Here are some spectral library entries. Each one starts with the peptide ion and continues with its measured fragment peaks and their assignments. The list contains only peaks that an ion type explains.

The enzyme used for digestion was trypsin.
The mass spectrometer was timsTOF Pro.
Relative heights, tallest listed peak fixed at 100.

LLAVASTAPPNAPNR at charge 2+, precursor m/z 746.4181
284.194|10 "int(LAV)"
298.210|11 "b3"
355.232|8 "int(LAVA)"
397.279|5 "b4"
512.759|4 "y10(2+)"
668.347|4 "y6"
737.890|6 "precursor-NH3(2+)"
765.397|100 "y7"
836.438|25 "y8"
937.481|13 "y9"
1024.517|24 "y10"
1095.547|36 "y11"
Conf.: 0.99

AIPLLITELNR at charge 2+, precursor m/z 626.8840
272.134|2 "y2-NH3"
324.227|16 "int(IPL)"
395.261|2 "b4"
402.245|4 "y3"
420.751|4 "y7-H2O(2+)"
437.311|3 "int(IPLL)"
508.348|7 "b5"
531.287|15 "y4"
538.354|3 "int(PLLIT)"
615.312|5 "y5-NH3"
632.334|69 "y5"
727.406|2 "y6-H2O"
745.418|71 "y6"
858.500|100 "y7"
971.582|25 "y8"
1068.641|13 "y9"
Conf.: 0.99